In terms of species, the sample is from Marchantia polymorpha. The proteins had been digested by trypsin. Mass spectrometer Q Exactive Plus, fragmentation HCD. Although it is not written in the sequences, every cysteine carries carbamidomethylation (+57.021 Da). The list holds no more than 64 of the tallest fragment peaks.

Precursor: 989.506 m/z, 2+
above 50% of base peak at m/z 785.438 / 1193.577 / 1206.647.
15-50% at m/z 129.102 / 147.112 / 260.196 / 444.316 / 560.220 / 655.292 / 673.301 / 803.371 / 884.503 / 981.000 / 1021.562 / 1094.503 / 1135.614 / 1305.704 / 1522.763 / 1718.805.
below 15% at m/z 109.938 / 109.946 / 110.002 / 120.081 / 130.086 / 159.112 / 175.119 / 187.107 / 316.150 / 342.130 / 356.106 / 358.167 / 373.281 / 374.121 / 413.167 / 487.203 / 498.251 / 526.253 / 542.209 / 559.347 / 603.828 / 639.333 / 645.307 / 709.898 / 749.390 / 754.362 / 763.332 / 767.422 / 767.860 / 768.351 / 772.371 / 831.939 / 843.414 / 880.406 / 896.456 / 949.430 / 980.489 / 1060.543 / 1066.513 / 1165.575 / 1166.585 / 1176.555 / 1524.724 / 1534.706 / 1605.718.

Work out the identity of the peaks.
ion	m/z
y1-H2O	129.102
y1-NH3	130.086
y1	147.112
a2	159.112
b2	187.107
y2	260.196
b3	316.150
PED internal	342.130
EED-H2O internal	356.106
y3	373.281
EED internal	374.121
PEDA internal	413.167
y4	444.316
EEDL internal	487.203
PEDAI internal	526.253
b5-H2O	542.209
y5	559.347
b5	560.220
y11++	603.828
PEDAII internal	639.333
a6	645.307
b6-H2O	655.292
b6	673.301
y13++	709.898
b7-H2O	754.362
y14++	767.422
b14++	767.860
b7	772.371
y7	785.438
b15++	803.371
y15++	831.939
b8	843.414
y8	884.503
y16++	896.456
p-H2O++	980.489
p-NH3++	981.000
y9	1021.562
a10	1066.513
b10	1094.503
y10	1135.614
a11	1165.575
a11 13C	1166.585
b11-NH3	1176.555
b11	1193.577
y11	1206.647
y12	1305.704
b14	1534.706
b15	1605.718
b16	1718.805

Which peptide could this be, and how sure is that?
SVEEDLVANHVPEDAIIK - 0.99

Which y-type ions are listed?
y1, y2, y3, y4, y5, y7, y8, y9, y10, y11, y12, y13, y14, y15 and y16.

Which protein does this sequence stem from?
SAP domain-containing protein (AXG93_4363s1020, A0A176W2N2), residues 145 to 162.

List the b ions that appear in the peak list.
b2, b3, b5, b6, b7, b8, b10, b11, b14, b15 and b16.

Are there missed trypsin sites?
None present.